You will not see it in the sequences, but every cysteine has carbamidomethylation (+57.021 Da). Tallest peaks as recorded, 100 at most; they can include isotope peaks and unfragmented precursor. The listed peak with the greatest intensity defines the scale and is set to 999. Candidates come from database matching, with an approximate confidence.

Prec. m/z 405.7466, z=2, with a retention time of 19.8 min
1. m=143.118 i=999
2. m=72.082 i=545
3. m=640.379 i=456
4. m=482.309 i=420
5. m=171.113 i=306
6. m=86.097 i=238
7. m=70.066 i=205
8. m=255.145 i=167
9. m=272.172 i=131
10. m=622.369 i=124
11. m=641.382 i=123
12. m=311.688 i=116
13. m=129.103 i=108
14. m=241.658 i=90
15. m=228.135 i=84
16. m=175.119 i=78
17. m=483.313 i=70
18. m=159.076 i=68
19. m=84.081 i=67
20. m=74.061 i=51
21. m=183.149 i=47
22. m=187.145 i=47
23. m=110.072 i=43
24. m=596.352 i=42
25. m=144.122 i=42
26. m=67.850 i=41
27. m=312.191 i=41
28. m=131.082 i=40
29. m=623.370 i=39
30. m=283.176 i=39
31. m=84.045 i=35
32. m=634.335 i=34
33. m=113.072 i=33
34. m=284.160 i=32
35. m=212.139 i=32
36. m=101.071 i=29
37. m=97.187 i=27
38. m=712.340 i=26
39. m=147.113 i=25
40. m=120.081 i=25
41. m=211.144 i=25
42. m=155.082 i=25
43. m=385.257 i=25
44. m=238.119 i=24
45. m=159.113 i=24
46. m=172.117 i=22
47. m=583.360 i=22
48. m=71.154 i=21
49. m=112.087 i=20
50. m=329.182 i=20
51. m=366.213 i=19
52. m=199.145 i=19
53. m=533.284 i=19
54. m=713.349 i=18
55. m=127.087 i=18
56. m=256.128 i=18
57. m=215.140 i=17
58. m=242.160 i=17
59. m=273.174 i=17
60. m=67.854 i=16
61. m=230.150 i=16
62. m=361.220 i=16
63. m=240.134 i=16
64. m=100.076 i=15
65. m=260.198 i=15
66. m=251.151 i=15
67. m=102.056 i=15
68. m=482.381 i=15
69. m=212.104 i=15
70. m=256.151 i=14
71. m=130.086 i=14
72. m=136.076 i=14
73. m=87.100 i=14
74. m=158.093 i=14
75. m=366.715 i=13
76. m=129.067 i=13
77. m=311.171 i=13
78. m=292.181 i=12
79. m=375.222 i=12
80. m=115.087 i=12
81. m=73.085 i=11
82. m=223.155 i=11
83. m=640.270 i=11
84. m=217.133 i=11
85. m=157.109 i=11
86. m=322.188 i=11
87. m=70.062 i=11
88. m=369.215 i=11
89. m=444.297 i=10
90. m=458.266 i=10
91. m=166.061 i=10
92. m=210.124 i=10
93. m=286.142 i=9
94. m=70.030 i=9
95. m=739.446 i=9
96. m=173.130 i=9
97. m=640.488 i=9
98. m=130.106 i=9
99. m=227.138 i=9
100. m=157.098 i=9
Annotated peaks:
  70.07 immonium P
  72.08 immonium V
  73.09 immonium V 13C
  74.06 immonium T
  86.10 immonium L/I
  87.10 immonium L/I 13C
  112.09 immonium R-NH3
  129.10 internal VG-CO
  130.11 internal VG-CO 13C
  131.08 internal GT-CO
  143.12 a2
  144.12 a2 13C
  157.10 internal VG
  157.11 y1-H2O
  158.09 y1-NH3
  159.08 internal GT
  171.11 b2
  172.12 b2 13C
  175.12 y1
  183.15 internal PI-CO
  210.12 b3-H2O
  211.14 internal PI
  228.14 b3
  238.12 internal GTP-H2O
  241.66 y4^2
  242.16 y4^2 13C
  255.15 y2-NH3
  256.13 internal GTP
  256.15 y2-NH3 13C
  272.17 y2
  273.17 y2 13C
  283.18 y5-H2O^2
  292.18 y5^2
  311.17 b4-H2O
  311.69 y6-H2O^2
  312.19 internal TPI
  329.18 b4
  361.22 y7-H2O^2
  369.22 internal GTPI
  385.26 y3
  482.31 y4
  483.31 y4 13C
  583.36 y5
  622.37 y6-H2O
  623.37 y6-H2O 13C
  640.38 y6
  641.38 y6 13C
  739.45 y7
Proposed peptide: AVGTPIPR
Chance of being right: 0.99
Close rivals: none close
Calculated monoisotopic mass: 809.4759 Da; Bonds covered: 7 of 7; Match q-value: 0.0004; Observed mass: 809.479 Da

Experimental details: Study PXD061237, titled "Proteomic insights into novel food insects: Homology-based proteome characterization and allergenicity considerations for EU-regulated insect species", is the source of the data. The sample: material: dried whole insect powder. The protein sample was treated with trypsin for digestion. Spectra were acquired on Q Exactive HF.